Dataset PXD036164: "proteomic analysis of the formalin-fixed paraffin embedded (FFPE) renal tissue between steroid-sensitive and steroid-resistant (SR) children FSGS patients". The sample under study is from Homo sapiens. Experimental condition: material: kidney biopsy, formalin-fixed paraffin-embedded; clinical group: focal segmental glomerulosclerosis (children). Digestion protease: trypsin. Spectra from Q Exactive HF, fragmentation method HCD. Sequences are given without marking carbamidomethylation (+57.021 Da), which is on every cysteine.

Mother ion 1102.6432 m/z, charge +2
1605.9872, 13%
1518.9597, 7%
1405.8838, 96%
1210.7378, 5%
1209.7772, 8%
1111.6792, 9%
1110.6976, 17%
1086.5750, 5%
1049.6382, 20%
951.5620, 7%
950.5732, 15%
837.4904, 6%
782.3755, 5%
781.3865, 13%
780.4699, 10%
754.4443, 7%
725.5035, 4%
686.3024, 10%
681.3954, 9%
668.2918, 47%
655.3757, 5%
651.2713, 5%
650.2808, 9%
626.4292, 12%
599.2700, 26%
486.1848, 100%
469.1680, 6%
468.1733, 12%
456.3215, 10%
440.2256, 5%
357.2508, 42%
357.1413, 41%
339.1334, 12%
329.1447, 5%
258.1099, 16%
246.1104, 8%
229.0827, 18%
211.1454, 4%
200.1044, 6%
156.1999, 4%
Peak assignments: AQ internal (200.1044); LP internal (211.1454); b(2)+ (229.0827); QE internal (258.1099); a(3)+ (329.1447); b(3)-H2O+ (339.1334); b(3)+ (357.1413); y(3)+ (357.2508); y(4)+ (456.3215); b(4)-H2O+ (468.1733); b(4)+ (486.1848); b(5)+ (599.2700); y(6)+ (626.4292); b(6)-H2O+ (668.2918); b(6)+ (686.3024); y(7)+ (725.5035); b(7)-H2O+ (781.3865); y(11)+ (1110.6976); y(12)+ (1209.7772); y(14)+ (1405.8838); y(15)+ (1518.9597); y(16)+ (1605.9872)
Shortlist:
#1 [Formyl]-EAQELSLPVVGSQLVGLVPLK 0.90
PTMs: formylation on the N-terminus
Elemental formula: C100H170N24O31
Monoisotopic mass: 2203.2464 Da
Error: +11.5 ppm
Backbone bonds with an ion: 12 of 20
Protein: Formimidoyltransferase-cyclodeaminase (FTCD, O95954)
Residues: 256-276
Protein's organism: Homo sapiens
Neutral mass: 2203.272 Da